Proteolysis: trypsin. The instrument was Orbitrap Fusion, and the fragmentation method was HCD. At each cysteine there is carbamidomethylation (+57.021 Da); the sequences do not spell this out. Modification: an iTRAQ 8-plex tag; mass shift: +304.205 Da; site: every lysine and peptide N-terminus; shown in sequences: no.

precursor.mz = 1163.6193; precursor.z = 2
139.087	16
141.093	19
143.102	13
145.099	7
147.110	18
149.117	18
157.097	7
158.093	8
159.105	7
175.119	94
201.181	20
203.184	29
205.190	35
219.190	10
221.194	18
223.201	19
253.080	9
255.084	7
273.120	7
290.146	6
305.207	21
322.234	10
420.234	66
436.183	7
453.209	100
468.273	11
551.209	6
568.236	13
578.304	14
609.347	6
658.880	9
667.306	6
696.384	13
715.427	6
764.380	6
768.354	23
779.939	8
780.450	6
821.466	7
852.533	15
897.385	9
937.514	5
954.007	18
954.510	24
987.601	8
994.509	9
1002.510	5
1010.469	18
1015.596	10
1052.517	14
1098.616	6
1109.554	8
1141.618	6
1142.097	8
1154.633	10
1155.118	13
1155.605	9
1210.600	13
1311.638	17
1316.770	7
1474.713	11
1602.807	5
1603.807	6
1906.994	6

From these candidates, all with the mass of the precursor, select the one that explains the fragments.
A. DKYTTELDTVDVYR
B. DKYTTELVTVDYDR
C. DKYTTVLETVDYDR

(C)

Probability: 0.99
Fragment ions: y1 175.119, y2 290.146, y3 453.209, y4 568.236, y5 667.306, y6 768.354, y7 897.385, y8 1010.469, y9 1109.554, y10 1210.600, y11 1311.638, y12 1474.713, y13 1906.994, y13^2+ 954.007, b1 420.234, b2 852.533, b3 1015.596, b6 1316.770, b7^2+ 715.427, b8^2+ 779.939, b11^2+ 937.514, y1-NH3 158.093, y2-NH3 273.120, y3-NH3 436.183, y4-NH3 551.209, b9-H2O^2+ 821.466, a3 987.601, parent-H2O^2+ 1154.633, parent-NH3^2+ 1155.118, y13^2+ M+1 954.510